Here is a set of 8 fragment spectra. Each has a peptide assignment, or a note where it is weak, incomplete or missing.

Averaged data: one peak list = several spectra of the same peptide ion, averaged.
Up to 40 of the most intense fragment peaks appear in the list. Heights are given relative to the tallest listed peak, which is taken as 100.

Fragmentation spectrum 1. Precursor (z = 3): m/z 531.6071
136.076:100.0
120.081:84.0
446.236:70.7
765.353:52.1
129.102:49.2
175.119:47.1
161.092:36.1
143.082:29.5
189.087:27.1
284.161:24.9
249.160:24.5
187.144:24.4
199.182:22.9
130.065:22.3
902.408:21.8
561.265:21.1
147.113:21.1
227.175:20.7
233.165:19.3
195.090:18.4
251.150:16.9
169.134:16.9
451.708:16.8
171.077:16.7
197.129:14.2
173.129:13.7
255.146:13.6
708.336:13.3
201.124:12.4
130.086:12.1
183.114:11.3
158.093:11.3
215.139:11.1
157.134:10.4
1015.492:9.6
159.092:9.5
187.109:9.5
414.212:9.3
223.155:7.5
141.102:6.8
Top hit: STLLYLHGFN(deam)SSPR - confident, 99%
Explained intensity: 73%; Bonds covered: 8 of 13; Order taken from the database: S1-T2, L3-Y5, S11-P13
Peaks accounted for:
immonium F 120.08
immonium Y 136.08
y1-NH3 158.09
a2 161.09
b2-H2O 171.08
y1 175.12
int. TL-CO 187.14
b2 189.09
int. HG 195.09
int. TL-H2O 197.13
int. LL-CO 199.18
int. TL 215.14
int. LH-CO 223.16
int. LL 227.18
int. LH 251.15
y2-NH3 255.15
b3-H2O 284.16
int. YLH 414.21
y4 446.24
y8 2+ 451.71
y5 561.27
y6 708.34
y7 765.35
y8 902.41
y9 1015.49

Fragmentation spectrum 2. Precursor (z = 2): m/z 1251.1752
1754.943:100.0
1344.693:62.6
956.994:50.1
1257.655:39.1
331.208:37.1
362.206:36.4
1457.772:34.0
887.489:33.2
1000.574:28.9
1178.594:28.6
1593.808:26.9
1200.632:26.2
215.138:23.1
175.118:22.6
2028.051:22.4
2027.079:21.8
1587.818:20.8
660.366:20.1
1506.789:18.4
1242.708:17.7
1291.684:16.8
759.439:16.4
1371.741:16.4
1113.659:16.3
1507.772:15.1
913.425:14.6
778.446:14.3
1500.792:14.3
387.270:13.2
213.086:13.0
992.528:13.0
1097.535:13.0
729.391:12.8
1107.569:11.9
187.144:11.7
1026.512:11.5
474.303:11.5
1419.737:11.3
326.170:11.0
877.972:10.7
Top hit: TIFIGGGTPSLLSGPAMQTLLDGVR - probable, 90%
Explained intensity: 44%; Bonds covered: 9 of 24; Order taken from the database: T1-I2, I4-T8, P9-L11, P15-D22, G23-V24
Peaks accounted for:
y1 175.12
a2 187.14
b2 215.14
y3 331.21
b3 362.21
y14 2+ 729.39
y17 2+ 877.97
y11 1200.63
y12 1257.66
y13 1344.69
y14 1457.77
y17 1754.94

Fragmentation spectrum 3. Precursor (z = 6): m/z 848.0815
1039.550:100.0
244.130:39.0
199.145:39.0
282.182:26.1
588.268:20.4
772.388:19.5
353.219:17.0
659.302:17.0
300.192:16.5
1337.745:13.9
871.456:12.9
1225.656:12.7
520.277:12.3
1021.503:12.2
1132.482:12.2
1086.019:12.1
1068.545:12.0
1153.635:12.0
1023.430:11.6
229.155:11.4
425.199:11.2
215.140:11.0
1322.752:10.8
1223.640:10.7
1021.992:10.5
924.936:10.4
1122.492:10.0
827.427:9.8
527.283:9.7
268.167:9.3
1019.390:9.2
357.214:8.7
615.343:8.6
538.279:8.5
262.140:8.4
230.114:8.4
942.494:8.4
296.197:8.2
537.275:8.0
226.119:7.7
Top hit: TDPM(ox)AVVDWIN(deam)MFALAVNEENAAGGRVVTAPTN(deam)GAC(cam)GIIPAVLAYYDK - unlikely, 15%; else TDPM(ox)AVVDWINMFALAVNEEN(deam)AAGGRVVTAPTN(deam)GAC(cam)GIIPAVLAYYDK - unlikely, 15%; else TDPM(ox)AVVDWINMFALAVN(deam)EENAAGGRVVTAPTN(deam)GAC(cam)GIIPAVLAYYDK - unlikely, 15%; else none of these - possible, 55%
Too few site-determining ions to place the modification firmly.
Peaks accounted for (first sequence):
int. VV 199.15
y2-H2O 244.13
y2 262.14
int. PAV 268.17
int. IPA 282.18
int. VVT 300.19
y3 425.20
y9 2+ 520.28
y4 588.27
int. PAVLAY 615.34
y5 659.30
y6 772.39
y7 871.46
y8 942.49
y9 1039.55

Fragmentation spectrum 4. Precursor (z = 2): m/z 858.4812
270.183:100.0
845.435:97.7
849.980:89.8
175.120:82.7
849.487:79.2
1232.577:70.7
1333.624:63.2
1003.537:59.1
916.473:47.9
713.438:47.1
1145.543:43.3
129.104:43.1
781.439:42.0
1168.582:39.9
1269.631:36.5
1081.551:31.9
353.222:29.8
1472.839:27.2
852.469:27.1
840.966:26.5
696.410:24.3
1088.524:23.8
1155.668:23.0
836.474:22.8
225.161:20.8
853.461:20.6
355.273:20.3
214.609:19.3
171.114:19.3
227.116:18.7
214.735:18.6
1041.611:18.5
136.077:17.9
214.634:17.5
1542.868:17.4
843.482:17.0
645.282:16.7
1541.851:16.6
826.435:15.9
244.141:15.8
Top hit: SRGFINGTAVPLSQLR - probable, 90%
Explained intensity: 35%; Bonds covered: 5 of 15; Order taken from the database: S1-R2, G3-I5, G7-V10, P11-L15
Peaks accounted for:
y1 175.12
b2-NH3 227.12
b2 244.14
y6-NH3 696.41
y6 713.44
parent-H2O 2+ 849.49
parent-NH3 2+ 849.98
b10 1003.54
y10 1041.61
y11 1155.67
y14 1472.84
b15 1541.85
b15 isotope 1542.87

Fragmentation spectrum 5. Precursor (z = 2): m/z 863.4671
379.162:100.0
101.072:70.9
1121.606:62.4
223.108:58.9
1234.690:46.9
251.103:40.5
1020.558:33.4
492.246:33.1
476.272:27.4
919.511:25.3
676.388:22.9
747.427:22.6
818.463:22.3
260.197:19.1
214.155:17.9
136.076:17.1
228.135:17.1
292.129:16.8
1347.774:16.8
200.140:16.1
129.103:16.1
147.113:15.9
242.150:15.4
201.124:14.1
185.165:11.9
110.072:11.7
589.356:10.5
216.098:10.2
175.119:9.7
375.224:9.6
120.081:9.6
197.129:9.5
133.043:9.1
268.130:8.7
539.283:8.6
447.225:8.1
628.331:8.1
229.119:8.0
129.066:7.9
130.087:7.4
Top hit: SYQILTTTAASITDLK - confident, 99%
Explained intensity: 84%; Bonds covered: 14 of 15; Order taken from the database: S1-Y2
Peaks accounted for:
immonium Q 101.07
y1-H2O 129.10
y1-NH3 130.09
immonium Y 136.08
y1 147.11
int. SI 201.12
int. QI-CO 214.16
a2 223.11
int. DL 229.12
int. QI 242.15
b2 251.10
y2 260.20
int. YQ 292.13
y3 375.22
b3 379.16
y4 476.27
b4 492.25
y5 589.36
y6 676.39
y7 747.43
y8 818.46
y9 919.51
y10 1020.56
y11 1121.61
y12 1234.69
y13 1347.77

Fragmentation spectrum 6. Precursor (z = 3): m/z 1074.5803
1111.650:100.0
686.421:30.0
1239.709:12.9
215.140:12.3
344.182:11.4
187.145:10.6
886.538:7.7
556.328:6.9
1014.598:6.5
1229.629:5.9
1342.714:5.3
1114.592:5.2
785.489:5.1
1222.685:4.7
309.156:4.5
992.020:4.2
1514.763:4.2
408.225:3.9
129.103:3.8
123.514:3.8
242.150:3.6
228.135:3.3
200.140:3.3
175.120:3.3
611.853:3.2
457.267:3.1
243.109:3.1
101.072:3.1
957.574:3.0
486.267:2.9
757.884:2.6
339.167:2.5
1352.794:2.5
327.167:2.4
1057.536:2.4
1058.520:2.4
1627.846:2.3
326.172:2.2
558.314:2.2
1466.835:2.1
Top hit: TLELTGEEKIDIGDLQNLQPGATVPVTLTR - confident, 99%
Explained intensity: 90%; Bonds covered: 19 of 29; Order taken from the database: T1-L2, G6-I10, G13-D14, P25-T29
Peaks accounted for:
immonium Q 101.07
y1 175.12
a2 187.15
int. NL-CO 200.14
b2 215.14
int. NL 228.14
int. LQ 242.15
int. QN 243.11
b3-H2O 326.17
int. PGAT 327.17
b3 344.18
b4 457.27
y11 2+ 556.33
b5 558.31
y6 686.42
b14 2+ 757.88
y7 785.49
y8 886.54
y9 957.57
b18 2+ 992.02
y10 1014.60
y11 1111.65
b10 1114.59
y12-NH3 1222.69
b11 1229.63
y12 1239.71
b12 1342.71
y13 1352.79
y14 1466.84
b14 1514.76
b15 1627.85

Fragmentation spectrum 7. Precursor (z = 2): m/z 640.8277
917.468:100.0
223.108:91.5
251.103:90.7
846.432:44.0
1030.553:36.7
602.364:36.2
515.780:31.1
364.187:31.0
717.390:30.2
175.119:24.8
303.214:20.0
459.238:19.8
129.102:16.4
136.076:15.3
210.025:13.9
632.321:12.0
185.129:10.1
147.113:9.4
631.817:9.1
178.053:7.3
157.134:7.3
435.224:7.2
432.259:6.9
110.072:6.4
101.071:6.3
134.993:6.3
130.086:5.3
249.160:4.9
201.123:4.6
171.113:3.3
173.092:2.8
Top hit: SYIAEDGIEKR - confident, 99%
Explained intensity: 88%; Bonds covered: 8 of 10; Order taken from the database: S1-Y2, G7-I8
Peaks accounted for:
immonium Y 136.08
int. IA-CO 157.13
int. GI 171.11
y1 175.12
int. IA 185.13
a2 223.11
b2 251.10
y2 303.21
b3 364.19
y3 432.26
b4 435.22
y8 2+ 459.24
y9 2+ 515.78
y5 602.36
parent-H2O 2+ 631.82
parent-NH3 2+ 632.32
y6 717.39
y7 846.43
y8 917.47
y9 1030.55

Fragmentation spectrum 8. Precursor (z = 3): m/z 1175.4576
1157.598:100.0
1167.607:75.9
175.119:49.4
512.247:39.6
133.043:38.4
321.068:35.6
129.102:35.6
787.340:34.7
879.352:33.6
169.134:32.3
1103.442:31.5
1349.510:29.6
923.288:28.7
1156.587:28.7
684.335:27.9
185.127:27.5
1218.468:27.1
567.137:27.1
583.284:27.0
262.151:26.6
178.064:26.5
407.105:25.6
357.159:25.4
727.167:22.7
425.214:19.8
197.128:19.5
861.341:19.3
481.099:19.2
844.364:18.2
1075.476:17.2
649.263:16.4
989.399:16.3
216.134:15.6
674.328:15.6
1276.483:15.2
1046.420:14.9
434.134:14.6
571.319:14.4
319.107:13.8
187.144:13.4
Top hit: TMSKCSADETPVCCCMDVGTIMDNSDCTASYSR - probable, 90%
Explained intensity: 29%; Bonds covered: 11 of 32; Order taken from the database: T1-I21, S25-D26
Peaks accounted for:
y1 175.12
y2 262.15
y3 425.21
y4 512.25
y5 583.28
y6 684.34
y7 787.34
y9 989.40
y10 1103.44
y11 1218.47
y12 1349.51

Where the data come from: Material from Escherichia coli was analysed. Method used for fragmentation: HCD.